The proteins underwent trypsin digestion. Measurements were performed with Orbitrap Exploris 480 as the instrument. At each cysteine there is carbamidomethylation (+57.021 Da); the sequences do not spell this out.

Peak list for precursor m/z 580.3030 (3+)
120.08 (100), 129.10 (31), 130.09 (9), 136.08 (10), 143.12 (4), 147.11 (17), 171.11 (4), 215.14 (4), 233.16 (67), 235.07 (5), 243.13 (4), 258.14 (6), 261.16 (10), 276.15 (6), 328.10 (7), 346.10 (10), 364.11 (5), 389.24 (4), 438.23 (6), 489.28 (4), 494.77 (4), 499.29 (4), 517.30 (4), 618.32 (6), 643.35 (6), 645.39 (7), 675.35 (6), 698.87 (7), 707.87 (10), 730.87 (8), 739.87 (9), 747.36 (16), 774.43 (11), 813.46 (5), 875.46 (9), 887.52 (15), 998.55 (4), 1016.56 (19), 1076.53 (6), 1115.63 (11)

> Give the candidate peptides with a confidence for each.
FIESM[Oxidation]VEIEKQLEK
Est. probability: 99%

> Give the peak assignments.
120.08 → immonium F
233.16 → a2
129.10 → y1-H2O
1016.56 → y8
147.11 → y1
887.52 → y7
774.43 → y6
1115.63 → y9
707.87 → y12-CH4SO++
261.16 → b2
739.87 → y12++
130.09 → y1-NH3
730.87 → y12-H2O++
645.39 → y5
258.14 → y2-H2O
643.35 → y11-CH4SO++
675.35 → y11++
276.15 → y2
235.07 → internal SM[Oxidation]
389.24 → y3
517.30 → y4
215.14 → internal IE-CO
998.55 → y8-H2O
243.13 → internal IE
499.29 → y4-H2O

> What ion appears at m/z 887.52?
The identity of the m/z 887.52 peak is y7: the last 7 residues (IEKQLEK), charge 1+.

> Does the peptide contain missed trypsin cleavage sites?
Number missed: 1, directly after K10.

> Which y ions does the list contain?
y1, y2, y3, y4, y5, y6, y7, y8, y9, y11 and y12.